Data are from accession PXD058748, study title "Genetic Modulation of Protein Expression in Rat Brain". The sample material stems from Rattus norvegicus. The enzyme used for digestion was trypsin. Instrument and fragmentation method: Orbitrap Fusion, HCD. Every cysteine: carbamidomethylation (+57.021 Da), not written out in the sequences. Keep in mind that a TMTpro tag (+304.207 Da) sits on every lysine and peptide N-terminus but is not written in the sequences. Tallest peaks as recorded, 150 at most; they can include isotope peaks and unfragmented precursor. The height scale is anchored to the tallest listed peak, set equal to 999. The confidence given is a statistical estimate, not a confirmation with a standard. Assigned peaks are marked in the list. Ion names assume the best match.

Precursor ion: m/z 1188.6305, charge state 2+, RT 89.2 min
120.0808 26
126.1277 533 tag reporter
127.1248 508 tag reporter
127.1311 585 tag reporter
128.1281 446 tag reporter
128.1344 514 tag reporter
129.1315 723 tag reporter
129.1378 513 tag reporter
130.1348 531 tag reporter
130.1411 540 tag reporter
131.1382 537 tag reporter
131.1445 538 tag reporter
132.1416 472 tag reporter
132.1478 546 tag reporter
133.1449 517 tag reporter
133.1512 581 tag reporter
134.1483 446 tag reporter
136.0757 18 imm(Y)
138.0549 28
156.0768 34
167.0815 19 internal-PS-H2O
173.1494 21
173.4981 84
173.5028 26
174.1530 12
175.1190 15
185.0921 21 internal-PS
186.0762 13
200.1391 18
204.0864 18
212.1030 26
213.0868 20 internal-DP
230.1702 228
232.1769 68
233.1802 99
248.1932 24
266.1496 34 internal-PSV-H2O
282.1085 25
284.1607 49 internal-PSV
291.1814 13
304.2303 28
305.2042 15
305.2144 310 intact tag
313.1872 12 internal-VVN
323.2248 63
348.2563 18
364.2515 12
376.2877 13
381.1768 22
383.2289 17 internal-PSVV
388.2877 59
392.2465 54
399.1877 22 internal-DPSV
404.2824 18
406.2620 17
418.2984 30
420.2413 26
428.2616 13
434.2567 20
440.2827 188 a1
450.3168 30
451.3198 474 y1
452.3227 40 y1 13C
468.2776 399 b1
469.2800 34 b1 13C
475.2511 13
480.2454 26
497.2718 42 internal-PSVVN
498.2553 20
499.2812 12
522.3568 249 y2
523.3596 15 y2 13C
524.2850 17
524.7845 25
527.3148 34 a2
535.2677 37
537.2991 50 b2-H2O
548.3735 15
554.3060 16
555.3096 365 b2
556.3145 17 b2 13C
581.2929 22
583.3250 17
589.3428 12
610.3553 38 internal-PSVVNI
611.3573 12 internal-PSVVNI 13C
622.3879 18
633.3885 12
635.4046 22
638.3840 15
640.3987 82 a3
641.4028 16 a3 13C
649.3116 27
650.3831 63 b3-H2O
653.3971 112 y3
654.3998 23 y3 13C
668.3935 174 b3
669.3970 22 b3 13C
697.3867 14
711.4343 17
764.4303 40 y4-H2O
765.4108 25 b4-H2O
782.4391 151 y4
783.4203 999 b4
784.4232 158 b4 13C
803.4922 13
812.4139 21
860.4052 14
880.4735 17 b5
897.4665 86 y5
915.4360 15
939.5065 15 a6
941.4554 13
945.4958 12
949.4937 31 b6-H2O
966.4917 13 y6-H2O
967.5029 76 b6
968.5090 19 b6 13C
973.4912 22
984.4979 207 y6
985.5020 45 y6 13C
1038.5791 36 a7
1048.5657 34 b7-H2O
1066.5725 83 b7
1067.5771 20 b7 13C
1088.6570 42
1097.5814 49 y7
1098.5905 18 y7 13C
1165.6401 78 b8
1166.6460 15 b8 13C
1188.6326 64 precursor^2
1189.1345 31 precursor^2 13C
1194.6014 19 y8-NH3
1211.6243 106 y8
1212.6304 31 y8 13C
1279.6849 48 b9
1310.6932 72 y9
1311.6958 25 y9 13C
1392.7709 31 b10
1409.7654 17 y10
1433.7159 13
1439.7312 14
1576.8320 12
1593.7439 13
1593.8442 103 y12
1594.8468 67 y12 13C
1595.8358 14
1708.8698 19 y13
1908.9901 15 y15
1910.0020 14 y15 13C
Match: YSIDPSVVNISDEMAK (prob. 0.99)
PTMs: only the fixed ones
Formula: C92[13C]14H172N20[15N]4O34S
Calculated monoisotopic mass: 2375.2540 Da
Intensity explained: 89%
Bond coverage: 15 of 15
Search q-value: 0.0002
Measured neutral mass: 2375.246 Da
Order taken from the database: none